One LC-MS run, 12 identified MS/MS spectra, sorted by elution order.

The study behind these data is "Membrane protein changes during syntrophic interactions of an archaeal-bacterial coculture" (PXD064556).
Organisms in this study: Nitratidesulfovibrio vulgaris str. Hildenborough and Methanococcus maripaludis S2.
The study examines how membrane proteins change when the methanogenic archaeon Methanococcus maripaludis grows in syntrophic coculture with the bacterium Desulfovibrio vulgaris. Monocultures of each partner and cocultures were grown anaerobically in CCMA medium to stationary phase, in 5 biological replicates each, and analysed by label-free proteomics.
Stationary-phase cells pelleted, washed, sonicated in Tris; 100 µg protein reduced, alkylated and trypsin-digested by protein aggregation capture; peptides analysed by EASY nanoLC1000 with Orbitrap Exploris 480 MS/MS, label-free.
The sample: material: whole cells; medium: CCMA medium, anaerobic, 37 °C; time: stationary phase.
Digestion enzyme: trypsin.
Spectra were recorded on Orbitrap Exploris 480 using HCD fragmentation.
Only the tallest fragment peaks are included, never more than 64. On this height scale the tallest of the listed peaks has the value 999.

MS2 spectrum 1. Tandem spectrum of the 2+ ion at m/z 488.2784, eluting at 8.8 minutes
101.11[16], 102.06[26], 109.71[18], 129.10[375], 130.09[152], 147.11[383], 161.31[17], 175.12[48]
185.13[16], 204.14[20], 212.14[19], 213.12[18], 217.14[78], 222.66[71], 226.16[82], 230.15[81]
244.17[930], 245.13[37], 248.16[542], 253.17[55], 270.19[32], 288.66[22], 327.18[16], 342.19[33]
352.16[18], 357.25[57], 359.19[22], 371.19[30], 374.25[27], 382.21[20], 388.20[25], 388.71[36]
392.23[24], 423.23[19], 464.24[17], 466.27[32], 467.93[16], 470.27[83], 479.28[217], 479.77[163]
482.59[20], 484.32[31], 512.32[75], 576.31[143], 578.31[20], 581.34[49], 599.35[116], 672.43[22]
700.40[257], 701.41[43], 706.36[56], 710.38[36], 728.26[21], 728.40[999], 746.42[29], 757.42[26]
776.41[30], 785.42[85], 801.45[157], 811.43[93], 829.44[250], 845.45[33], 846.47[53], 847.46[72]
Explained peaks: 147.11 [y1 +K]; 248.16 [y2 +T]; 464.24 [y4 +SE]; 706.36 [y6 +EL]; 270.19 [b2 +LR]; 512.32 [b4 +EL]; 599.35 [b5 +S]; 728.40 [b6 +E]; 829.44 [b7 +T]; 129.10 [y1-H2O]; 130.09 [y1-NH3]; 230.15 [y2-H2O]; 359.19 [y3-H2O]; 845.45 [y7-NH3]; 423.23 [y7-NH3++]; 253.17 [b2-NH3]; 382.21 [b3-NH3]; 581.34 [b5-H2O]; 710.38 [b6-H2O]; 811.43 [b7-H2O]; 484.32 [a4]; 700.40 [a6]; 801.45 [a7]; 479.28 [parent-H2O++]; 479.77 [parent-NH3++]; 101.11 [immonium K]; 102.06 [immonium E]
Candidate peptides:
#1 LRELSETK (0.98)
Modifications: none
Chemical formula: C41H74N12O15
Monoisotopic mass: 974.5397 Da
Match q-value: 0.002
Taxon: Methanococcus maripaludis
Observed mass: 974.542 Da

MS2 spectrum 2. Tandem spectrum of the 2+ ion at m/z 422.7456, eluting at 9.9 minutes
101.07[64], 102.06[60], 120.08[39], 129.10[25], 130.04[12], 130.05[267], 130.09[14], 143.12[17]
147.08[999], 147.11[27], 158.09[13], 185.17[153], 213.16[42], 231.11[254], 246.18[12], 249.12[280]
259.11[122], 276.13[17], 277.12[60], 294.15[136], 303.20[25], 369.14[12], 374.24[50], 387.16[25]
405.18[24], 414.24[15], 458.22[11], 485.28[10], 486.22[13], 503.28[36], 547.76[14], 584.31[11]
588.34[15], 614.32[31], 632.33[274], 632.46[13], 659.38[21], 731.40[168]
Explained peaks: 147.11 [y1 +K]; 246.18 [y2 +V]; 303.20 [y3 +G]; 374.24 [y4 +A]; 503.28 [y5 +E]; 632.33 [y6 +E]; 731.40 [y7 +V]; 213.16 [b2 +IV]; 129.10 [y1-H2O]; 130.09 [y1-NH3]; 485.28 [y5-H2O]; 614.32 [y6-H2O]; 185.17 [a2]; 102.06 [immonium E]
Candidate peptides:
#1 IVEEAGVK (0.99)
Modifications: none
Chemical formula: C37H65N9O13
Monoisotopic mass: 843.4702 Da
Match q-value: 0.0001
Taxon: Methanococcus maripaludis
Observed mass: 843.477 Da

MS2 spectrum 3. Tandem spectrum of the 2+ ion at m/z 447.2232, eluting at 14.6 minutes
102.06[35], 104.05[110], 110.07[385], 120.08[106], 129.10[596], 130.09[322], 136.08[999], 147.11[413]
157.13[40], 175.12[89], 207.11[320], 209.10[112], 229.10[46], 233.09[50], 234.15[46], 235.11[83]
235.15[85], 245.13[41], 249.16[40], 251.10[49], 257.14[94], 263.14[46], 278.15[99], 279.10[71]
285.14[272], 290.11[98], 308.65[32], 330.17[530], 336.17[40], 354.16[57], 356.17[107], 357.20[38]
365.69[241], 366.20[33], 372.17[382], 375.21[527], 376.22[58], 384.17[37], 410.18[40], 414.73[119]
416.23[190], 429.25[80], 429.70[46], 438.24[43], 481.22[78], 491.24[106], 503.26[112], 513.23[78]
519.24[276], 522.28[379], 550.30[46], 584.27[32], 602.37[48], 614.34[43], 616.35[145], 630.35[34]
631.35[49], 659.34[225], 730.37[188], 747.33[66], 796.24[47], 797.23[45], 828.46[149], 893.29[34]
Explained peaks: 147.11 [y1 +K]; 278.15 [y2 +M]; 375.21 [y3 +P]; 522.28 [y4 +F]; 659.34 [y5 +H]; 330.17 [y5++]; 730.37 [y6 +A]; 365.69 [y6++]; 235.11 [b2 +YA]; 372.17 [b3 +H]; 519.24 [b4 +F]; 308.65 [b5++ +P]; 747.33 [b6 +M]; 129.10 [y1-H2O]; 130.09 [y1-NH3]; 357.20 [y3-H2O]; 354.16 [b3-H2O]; 207.11 [a2]; 491.24 [a4]; 209.10 [int. AH]; 245.13 [int. FP]; 257.14 [int. HF-CO]; 285.14 [int. HF]; 356.17 [int. AHF]; 513.23 [int. HFPM]; 104.05 [immonium M]; 110.07 [immonium H]; 120.08 [immonium F]; 136.08 [immonium Y]
Candidate peptides:
#1 YAHFPMK (0.99)
Modifications: none
Chemical formula: C43H60N10O9S
Monoisotopic mass: 892.4265 Da
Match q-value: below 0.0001
Taxon: Methanococcus maripaludis
Observed mass: 892.432 Da

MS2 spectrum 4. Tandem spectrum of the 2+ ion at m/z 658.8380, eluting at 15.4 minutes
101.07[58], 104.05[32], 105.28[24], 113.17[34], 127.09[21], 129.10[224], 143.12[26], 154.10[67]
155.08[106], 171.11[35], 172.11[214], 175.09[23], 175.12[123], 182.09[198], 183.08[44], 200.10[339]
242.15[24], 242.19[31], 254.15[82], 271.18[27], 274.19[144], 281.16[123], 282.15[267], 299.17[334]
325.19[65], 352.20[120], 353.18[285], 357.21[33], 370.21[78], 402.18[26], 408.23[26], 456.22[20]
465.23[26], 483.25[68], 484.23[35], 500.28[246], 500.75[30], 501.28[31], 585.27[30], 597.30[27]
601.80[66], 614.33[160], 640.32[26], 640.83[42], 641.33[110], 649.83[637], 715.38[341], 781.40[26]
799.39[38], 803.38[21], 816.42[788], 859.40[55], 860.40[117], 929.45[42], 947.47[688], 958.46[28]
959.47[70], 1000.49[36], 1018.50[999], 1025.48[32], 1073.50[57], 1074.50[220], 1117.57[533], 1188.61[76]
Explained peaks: 175.12 [y1 +R]; 274.19 [y2 +V]; 500.28 [y4 +PE]; 614.33 [y5 +N]; 715.38 [y6 +T]; 816.42 [y7 +T]; 947.47 [y8 +M]; 1018.50 [y9 +A]; 1117.57 [y10 +V]; 1188.61 [y11 +A]; 200.10 [b2 +QA]; 299.17 [b3 +V]; 370.21 [b4 +A]; 483.25 [y4-NH3]; 597.30 [y5-NH3]; 929.45 [y8-H2O]; 465.23 [y8-H2O++]; 1000.49 [y9-H2O]; 500.75 [y9-H2O++]; 182.09 [b2-H2O]; 183.08 [b2-NH3]; 281.16 [b3-H2O]; 282.15 [b3-NH3]; 352.20 [b4-H2O]; 353.18 [b4-NH3]; 484.23 [b5-NH3]; 585.27 [b6-NH3]; 1025.48 [b10-H2O]; 101.07 [a1]; 172.11 [a2]; 271.18 [a3]; 649.83 [parent-H2O++]; 143.12 [int. AV-CO]; 171.11 [int. AV]; 242.15 [int. AVA]; 104.05 [immonium M]
Candidate peptides:
#1 QAVAMTTNPEVR (0.99)
Modifications: none
Chemical formula: C54H93N17O19S
Monoisotopic mass: 1315.6554 Da
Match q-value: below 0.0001
Taxon: Nitratidesulfovibrio vulgaris
Observed mass: 1315.661 Da
Another precursor seems to contribute: LKDVGYEYATR [z=2] - 242.19 [b2]; 357.21 [b3]; 859.40 [y7]; 958.46 [y8]; 1073.50 [y9]

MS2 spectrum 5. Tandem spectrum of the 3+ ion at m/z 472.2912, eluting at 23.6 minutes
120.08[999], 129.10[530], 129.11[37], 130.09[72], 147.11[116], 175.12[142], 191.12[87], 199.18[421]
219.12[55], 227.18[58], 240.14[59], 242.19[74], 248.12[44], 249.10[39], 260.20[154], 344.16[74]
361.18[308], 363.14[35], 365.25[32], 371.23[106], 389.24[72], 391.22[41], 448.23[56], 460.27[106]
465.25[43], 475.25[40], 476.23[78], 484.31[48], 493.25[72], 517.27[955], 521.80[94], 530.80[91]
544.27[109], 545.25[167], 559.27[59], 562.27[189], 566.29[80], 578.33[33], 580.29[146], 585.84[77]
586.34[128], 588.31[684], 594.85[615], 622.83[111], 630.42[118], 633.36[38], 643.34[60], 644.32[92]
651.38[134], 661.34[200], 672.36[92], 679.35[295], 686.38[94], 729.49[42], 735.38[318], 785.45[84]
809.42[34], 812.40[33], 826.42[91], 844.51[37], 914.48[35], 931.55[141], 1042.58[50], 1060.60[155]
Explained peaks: 147.11 [y1 +K]; 260.20 [y2 +L]; 389.24 [y3 +E]; 630.42 [y5 +IK]; 729.49 [y6 +V]; 365.25 [y6++]; 844.51 [y7 +D]; 931.55 [y8 +S]; 1060.60 [y9 +E]; 530.80 [y9++]; 594.85 [y10++ +K]; 651.38 [y11++ +I]; 227.18 [b2 +LI]; 484.31 [b4 +KE]; 686.38 [b6 +SD]; 785.45 [b7 +V]; 578.33 [b10++ +IKE]; 129.10 [y1-H2O]; 130.09 [y1-NH3]; 242.19 [y2-H2O]; 371.23 [y3-H2O]; 1042.58 [y9-H2O]; 521.80 [y9-H2O++]; 585.84 [y10-H2O++]; 586.34 [y10-NH3++]; 199.18 [a2]
Candidate peptides:
#1 LIKESDVIKELK (0.99)
Modifications: none
Chemical formula: C64H115N15O20
Monoisotopic mass: 1413.8443 Da
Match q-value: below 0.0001
Taxon: Methanococcus maripaludis
Observed mass: 1413.852 Da

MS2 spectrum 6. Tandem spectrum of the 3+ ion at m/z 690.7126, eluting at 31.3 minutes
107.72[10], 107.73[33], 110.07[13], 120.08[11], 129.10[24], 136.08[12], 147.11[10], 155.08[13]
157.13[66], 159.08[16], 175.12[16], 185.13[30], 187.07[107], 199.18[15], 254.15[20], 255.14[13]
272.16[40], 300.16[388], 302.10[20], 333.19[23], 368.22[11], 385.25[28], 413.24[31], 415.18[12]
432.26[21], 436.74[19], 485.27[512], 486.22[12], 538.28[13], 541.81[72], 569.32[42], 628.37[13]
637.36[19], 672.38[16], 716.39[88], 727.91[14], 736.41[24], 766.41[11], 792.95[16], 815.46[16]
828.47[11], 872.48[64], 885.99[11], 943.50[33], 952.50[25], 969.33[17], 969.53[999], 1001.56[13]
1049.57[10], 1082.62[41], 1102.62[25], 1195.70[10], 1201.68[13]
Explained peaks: 147.11 [y1 +K]; 628.37 [y6]; 1001.56 [y10]; 1102.62 [y11 +T]; 1201.68 [y12 +V]; 672.38 [y14++ +AA]; 736.41 [y15++ +Q]; 792.95 [y16++ +I]; 828.47 [y17++ +A]; 885.99 [y18++ +D]; 943.50 [y19++ +D]; 185.13 [b2 +AL]; 300.16 [b3 +D]; 415.18 [b4 +D]; 486.22 [b5 +A]; 129.10 [y1-H2O]; 727.91 [y15-NH3++]; 157.13 [a2]; 272.16 [a3]; 302.10 [int. DDA]
Candidate peptides:
#1 ALDDAIQAAVTGSKTPAEALK (0.99)
Modifications: none
Chemical formula: C89H152N24O32
Monoisotopic mass: 2069.1004 Da
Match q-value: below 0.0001
Taxon: Nitratidesulfovibrio vulgaris
Observed mass: 2069.116 Da

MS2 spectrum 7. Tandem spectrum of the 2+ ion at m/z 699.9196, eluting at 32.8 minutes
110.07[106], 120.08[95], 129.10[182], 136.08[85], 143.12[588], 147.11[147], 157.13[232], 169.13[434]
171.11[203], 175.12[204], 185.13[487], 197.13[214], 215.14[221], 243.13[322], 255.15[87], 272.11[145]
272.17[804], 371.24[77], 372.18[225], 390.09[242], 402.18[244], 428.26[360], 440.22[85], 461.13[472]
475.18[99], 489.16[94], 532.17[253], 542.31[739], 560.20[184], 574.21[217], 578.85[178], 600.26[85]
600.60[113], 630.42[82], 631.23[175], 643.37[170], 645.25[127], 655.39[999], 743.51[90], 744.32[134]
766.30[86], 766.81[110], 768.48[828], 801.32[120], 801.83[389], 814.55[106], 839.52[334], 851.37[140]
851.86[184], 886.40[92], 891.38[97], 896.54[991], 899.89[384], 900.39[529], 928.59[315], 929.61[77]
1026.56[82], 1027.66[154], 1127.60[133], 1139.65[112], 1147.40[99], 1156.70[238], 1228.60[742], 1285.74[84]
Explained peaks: 147.11 [y1 +K]; 630.42 [y5]; 743.51 [y6 +L]; 814.55 [y7 +A]; 928.59 [y8 +N]; 1027.66 [y9 +V]; 1156.70 [y10 +E]; 578.85 [y10++]; 1285.74 [y11 +E]; 643.37 [y11++]; 243.13 [b2 +IE]; 372.18 [b3 +E]; 1026.56 [b9]; 1139.65 [b10 +L]; 129.10 [y1-H2O]; 215.14 [a2]
Candidate peptides:
#1 IEEVNALKELLK (0.99)
Modifications: none
Chemical formula: C63H111N15O20
Monoisotopic mass: 1397.8130 Da
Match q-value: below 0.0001
Taxon: Methanococcus maripaludis
Observed mass: 1397.825 Da

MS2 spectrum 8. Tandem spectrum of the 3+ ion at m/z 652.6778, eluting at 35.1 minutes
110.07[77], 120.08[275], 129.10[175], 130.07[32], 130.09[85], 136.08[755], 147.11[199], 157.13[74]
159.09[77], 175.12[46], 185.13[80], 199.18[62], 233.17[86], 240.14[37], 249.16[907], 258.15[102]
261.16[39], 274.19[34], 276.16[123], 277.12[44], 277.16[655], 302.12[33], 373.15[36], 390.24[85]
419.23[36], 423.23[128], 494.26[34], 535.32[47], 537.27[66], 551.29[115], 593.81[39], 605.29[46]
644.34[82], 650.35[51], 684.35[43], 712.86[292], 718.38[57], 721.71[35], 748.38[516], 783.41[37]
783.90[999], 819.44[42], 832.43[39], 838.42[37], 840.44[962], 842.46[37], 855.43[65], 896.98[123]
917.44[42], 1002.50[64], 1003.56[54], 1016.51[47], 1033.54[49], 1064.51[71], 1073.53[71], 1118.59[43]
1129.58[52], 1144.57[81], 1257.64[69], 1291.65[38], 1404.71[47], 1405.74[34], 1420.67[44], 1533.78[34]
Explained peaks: 147.11 [y1 +K]; 276.16 [y2 +E]; 423.23 [y3 +F]; 494.26 [y4 +A]; 551.29 [y5 +G]; 650.35 [y6 +V]; 838.42 [y8 +GM]; 1064.51 [y10 +PE]; 684.35 [y12++ +FR]; 712.86 [y13++ +G]; 748.38 [y14++ +A]; 783.90 [y15++ +A]; 840.44 [y16++ +I]; 896.98 [y17++ +L]; 277.16 [b2 +YL]; 390.24 [b3 +I]; 1405.74 [b13]; 129.10 [y1-H2O]; 130.09 [y1-NH3]; 258.15 [y2-H2O]; 130.07 [y2-NH3++]; 249.16 [a2]; 157.13 [int. IA-CO]; 185.13 [int. IA]; 277.12 [int. FE]; 120.08 [immonium F]; 136.08 [immonium Y]
Candidate peptides:
#1 YLIAAGFRPEGMVGAFEK (0.99)
Modifications: none
Chemical formula: C91H138N22O24S
Monoisotopic mass: 1954.9975 Da
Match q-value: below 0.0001
Taxon: Nitratidesulfovibrio vulgaris
Observed mass: 1955.012 Da

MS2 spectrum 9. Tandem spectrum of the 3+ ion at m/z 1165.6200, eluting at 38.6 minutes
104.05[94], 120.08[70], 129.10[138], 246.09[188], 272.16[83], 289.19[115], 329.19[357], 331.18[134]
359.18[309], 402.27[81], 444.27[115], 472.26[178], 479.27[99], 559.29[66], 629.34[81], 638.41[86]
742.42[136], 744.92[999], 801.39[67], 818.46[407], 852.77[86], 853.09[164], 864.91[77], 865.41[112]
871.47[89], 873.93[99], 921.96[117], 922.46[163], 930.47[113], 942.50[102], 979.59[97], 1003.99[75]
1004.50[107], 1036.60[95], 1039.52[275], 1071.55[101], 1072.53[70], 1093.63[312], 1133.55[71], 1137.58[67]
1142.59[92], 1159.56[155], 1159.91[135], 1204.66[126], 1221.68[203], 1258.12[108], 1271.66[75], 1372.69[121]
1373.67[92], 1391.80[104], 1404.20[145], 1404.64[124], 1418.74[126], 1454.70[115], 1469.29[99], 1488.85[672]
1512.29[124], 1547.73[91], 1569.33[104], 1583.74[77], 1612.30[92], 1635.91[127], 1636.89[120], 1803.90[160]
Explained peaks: 289.19 [y3 +AAK]; 402.27 [y4 +I]; 638.41 [y6 +HV]; 979.59 [y9 +PLM]; 1036.60 [y10 +G]; 1093.63 [y11 +G]; 1221.68 [y12 +Q]; 1391.80 [y14 +GI]; 1488.85 [y15 +P]; 744.92 [y15++]; 1635.91 [y16 +F]; 818.46 [y16++]; 1512.29 [y29++]; 246.09 [b3 +GGM]; 359.18 [b4 +I]; 472.26 [b5 +L]; 559.29 [b6 +S]; 873.93 [b17++]; 930.47 [b18++ +I]; 1003.99 [b19++ +F]; 1137.58 [b22++ +PGI]; 129.10 [y1-H2O]; 272.16 [y3-NH3]; 1204.66 [y12-NH3]; 801.39 [b16-NH3++]; 864.91 [b17-H2O++]; 865.41 [b17-NH3++]; 921.96 [b18-NH3++]; 1072.53 [b21-NH3++]; 331.18 [a4]; 104.05 [immonium M]; 120.08 [immonium F]; 922.46 [b18-NH3++ isotope]
Candidate peptides:
#1 GGMILSTEDNGKTLNSQIFPGIQGGPLMHVIAAK (0.90)
Modifications: none
Chemical formula: C153H252N42O47S2
Monoisotopic mass: 3493.8061 Da
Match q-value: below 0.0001
Taxon: Nitratidesulfovibrio vulgaris
Observed mass: 3493.838 Da

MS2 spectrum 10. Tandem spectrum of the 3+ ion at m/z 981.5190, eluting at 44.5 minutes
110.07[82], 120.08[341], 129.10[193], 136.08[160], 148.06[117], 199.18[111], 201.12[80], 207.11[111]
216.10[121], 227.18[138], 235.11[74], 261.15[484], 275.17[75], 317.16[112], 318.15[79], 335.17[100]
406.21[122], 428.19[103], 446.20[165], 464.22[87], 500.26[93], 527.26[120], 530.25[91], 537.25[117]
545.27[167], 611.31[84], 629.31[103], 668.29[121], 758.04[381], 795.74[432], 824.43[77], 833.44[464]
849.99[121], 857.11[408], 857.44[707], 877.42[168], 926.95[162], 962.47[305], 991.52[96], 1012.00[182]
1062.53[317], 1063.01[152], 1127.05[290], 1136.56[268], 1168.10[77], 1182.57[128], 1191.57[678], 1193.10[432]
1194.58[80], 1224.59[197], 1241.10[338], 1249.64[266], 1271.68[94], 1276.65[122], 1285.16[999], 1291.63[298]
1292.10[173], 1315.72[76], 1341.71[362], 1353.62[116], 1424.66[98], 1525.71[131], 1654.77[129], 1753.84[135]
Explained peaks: 148.06 [y1 +E]; 261.15 [y2 +I]; 235.11 [b2 +YA]; 991.52 [b9]; 1276.65 [b12 +GVE]; 1136.56 [b20++]; 1193.10 [b21++ +I]; 1249.64 [b22++ +L]; 1285.16 [b23++ +A]; 1341.71 [b24++ +I]; 207.11 [a2]; 110.07 [immonium H]; 136.08 [immonium Y]
Candidate peptides:
#1 YAGTEIKIDGVEHLVMREDDILAIIE (0.90)
Modifications: none
Chemical formula: C130H212N32O43S
Monoisotopic mass: 2941.5107 Da
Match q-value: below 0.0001
Taxon: Nitratidesulfovibrio vulgaris
Observed mass: 2941.535 Da
Another precursor seems to contribute: AGSFTVEETVAVVETAEGEKEIMMMQK [z=3] - 216.10 [b3]; 275.17 [y2]; 406.21 [y3]; 464.22 [b5]; 537.25 [y4]; 668.29 [y5]; 1224.59 [y10]; 1353.62 [y11]; 1424.66 [y12]; 1525.71 [y13]; 1654.77 [y14]; 1753.84 [y15]

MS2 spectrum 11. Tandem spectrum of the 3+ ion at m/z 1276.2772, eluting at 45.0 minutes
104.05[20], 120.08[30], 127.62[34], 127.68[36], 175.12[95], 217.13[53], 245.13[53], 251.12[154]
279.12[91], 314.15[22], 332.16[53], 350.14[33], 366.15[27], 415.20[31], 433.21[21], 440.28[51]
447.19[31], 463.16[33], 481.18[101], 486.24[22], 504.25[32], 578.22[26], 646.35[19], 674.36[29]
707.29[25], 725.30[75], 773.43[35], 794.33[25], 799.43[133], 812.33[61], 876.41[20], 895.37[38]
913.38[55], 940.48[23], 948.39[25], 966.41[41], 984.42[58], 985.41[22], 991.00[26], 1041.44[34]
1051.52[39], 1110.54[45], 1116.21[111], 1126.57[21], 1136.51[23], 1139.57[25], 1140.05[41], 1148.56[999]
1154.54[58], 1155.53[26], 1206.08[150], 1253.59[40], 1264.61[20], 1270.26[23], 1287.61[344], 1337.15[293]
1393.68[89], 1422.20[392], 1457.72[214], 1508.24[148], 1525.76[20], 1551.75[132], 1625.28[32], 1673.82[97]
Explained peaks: 175.12 [y1 +R]; 440.28 [y3 +HK]; 799.43 [y6 +VME]; 940.48 [y15++]; 991.00 [y16++ +T]; 1148.56 [y19++ +PSM]; 1206.08 [y20++ +D]; 1287.61 [y21++ +Y]; 1337.15 [y22++ +V]; 1393.68 [y23++ +L]; 1422.20 [y24++ +G]; 1457.72 [y25++ +A]; 1508.24 [y26++ +T]; 1551.75 [y27++ +S]; 1625.28 [y28++ +F]; 1673.82 [y29++ +P]; 279.12 [b2 +MF]; 366.15 [b3 +S]; 481.18 [b4 +D]; 578.22 [b5 +P]; 725.30 [b6 +F]; 812.33 [b7 +S]; 913.38 [b8 +T]; 984.42 [b9 +A]; 1041.44 [b10 +G]; 1154.54 [b11 +L]; 1253.59 [b12 +V]; 1139.57 [y19-H2O++]; 1140.05 [y19-NH3++]; 463.16 [b4-H2O]; 707.29 [b6-H2O]; 794.33 [b7-H2O]; 895.37 [b8-H2O]; 966.41 [b9-H2O]; 1136.51 [b11-H2O]; 251.12 [a2]; 1270.26 [parent-H2O+++]; 217.13 [int. PF-CO]; 245.13 [int. PF]; 350.14 [int. FSD]; 433.21 [int. PFST]; 447.19 [int. FSDP]; 504.25 [int. PFSTA]; 104.05 [immonium M]; 120.08 [immonium F]
Candidate peptides:
#1 MFSDPFSTAGLVYDPSMTTGFRYEVLDVMEHKR (0.99)
Modifications: none
Chemical formula: C171H256N42O52S3
Monoisotopic mass: 3825.7841 Da
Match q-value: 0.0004
Taxon: Methanococcus maripaludis
Observed mass: 3825.810 Da

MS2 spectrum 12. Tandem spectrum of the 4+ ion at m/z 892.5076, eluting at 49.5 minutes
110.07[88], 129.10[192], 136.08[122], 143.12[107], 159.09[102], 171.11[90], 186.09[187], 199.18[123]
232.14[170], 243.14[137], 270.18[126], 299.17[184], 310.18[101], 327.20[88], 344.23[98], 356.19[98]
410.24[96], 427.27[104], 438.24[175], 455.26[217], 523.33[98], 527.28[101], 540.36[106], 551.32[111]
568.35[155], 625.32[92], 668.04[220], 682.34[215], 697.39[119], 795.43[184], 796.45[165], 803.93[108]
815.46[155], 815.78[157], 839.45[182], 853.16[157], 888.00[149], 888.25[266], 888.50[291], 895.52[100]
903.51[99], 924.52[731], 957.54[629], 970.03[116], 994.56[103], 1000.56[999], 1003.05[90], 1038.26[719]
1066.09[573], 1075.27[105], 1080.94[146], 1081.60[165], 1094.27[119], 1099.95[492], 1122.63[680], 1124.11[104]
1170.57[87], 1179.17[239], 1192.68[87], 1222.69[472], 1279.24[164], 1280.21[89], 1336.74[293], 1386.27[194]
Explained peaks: 232.14 [y2 +GR]; 803.93 [y14++]; 839.45 [y15++ +A]; 903.51 [y16++ +K]; 668.04 [y18+++ +PV]; 1066.09 [y19++ +E]; 1122.63 [y20++ +L]; 1179.17 [y21++ +I]; 1222.69 [y22++ +S]; 815.46 [y22+++]; 1279.24 [y23++ +L]; 853.16 [y23+++]; 1336.74 [y24++ +D]; 1386.27 [y25++ +V]; 924.52 [y25+++]; 957.54 [y26+++ +V]; 1000.56 [y27+++ +E]; 1038.26 [y28+++ +L]; 1080.94 [y29+++ +Q]; 1099.95 [y30+++ +G]; 270.18 [b3 +VGI]; 327.20 [b4 +G]; 455.26 [b5 +Q]; 568.35 [b6 +L]; 697.39 [b7 +E]; 796.45 [b8 +V]; 895.52 [b9 +V]; 795.43 [y14-NH3++]; 438.24 [b5-NH3]; 551.32 [b6-NH3]; 1192.68 [b12-H2O]; 129.10 [a2]; 540.36 [a6]; 888.00 [parent-H2O++++]; 888.25 [parent-NH3++++]; 143.12 [int. GI-CO]; 171.11 [int. GI]; 186.09 [int. GQ]; 243.14 [int. LE]; 299.17 [int. IGQ]; 356.19 [int. GIGQ]; 136.08 [immonium Y]; 888.50 [parent-NH3++++ isotope]
Candidate peptides:
#1 VGIGQLEVVDLSILEPVKAGLYEEITRVKGEGR (0.99)
Modifications: none
Chemical formula: C159H268N42O50
Monoisotopic mass: 3565.9719 Da
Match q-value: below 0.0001
Taxon: Nitratidesulfovibrio vulgaris
Observed mass: 3566.001 Da